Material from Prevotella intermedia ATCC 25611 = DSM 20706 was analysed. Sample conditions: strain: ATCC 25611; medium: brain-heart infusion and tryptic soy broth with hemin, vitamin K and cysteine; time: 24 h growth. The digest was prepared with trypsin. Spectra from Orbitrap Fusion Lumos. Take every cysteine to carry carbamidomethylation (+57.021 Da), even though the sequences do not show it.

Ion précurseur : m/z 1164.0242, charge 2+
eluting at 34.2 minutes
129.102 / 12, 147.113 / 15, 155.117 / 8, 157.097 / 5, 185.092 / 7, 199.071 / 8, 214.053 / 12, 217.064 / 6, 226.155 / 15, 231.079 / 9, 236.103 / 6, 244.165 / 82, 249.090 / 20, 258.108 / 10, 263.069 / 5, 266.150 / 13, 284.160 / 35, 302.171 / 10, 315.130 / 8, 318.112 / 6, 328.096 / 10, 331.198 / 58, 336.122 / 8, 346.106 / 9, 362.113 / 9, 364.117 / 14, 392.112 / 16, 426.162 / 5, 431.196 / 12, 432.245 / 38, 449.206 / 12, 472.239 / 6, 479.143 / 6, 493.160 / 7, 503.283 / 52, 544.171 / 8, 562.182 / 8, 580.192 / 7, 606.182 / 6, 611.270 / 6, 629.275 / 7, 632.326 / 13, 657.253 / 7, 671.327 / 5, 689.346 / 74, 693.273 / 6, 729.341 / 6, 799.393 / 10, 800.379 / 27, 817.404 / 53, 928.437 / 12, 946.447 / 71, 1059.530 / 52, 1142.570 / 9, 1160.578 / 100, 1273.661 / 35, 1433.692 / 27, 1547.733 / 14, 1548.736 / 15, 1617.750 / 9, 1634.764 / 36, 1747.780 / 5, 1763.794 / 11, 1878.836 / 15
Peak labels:
147.113: y1
244.165: y2
331.198: y3
432.245: y4
503.283: y5
632.326: y6
689.346: y7
817.404: y8
946.447: y9
1059.530: y10
1160.578: y11
1273.661: y12
1433.692: y13
1547.733: y14
1634.764: y15
1878.836: y17
302.171: b3
449.206: b4
693.273: b6
129.102: y1-H2O
226.155: y2-H2O
799.393: y8-H2O
800.379: y8-NH3
928.437: y9-H2O
1142.570: y11-H2O
1617.750: y15-NH3
284.160: b3-H2O
431.196: b4-H2O
629.275: b6-CH4SO
157.097: int(SP-CO)
185.092: int(SP)
231.079: int(TM[+15.9949]-H2O)
249.090: int(TM[+15.9949])
258.108: int(EQ)
263.069: int(M[+15.9949]N[+0.9840])
315.130: int(EQG)
318.112: int(STM[+15.9949]-H2O)
336.122: int(STM[+15.9949])
346.106: int(TM[+15.9949]N[+0.9840]-H2O)
362.113: int(SNC)
364.117: int(TM[+15.9949]N[+0.9840])
392.112: int(M[+15.9949]N[+0.9840]E)
472.239: int(TLEQ)
479.143: int(M[+15.9949]N[+0.9840]ES)
493.160: int(TM[+15.9949]N[+0.9840]E)
1548.736: y14 isotope
Sequence: LSTM[+15.9949]N[+0.9840]ESNCITLEQGEATSPK
Confidence: 0.98
Molecular formula: C93H155N25O40S2
Calculated mass: 2326.0305 Da
Precursor mass error: +1.5 ppm
Cleavages seen: 17 of 20
Residues the ladder does not order: L1-T3, N5-E6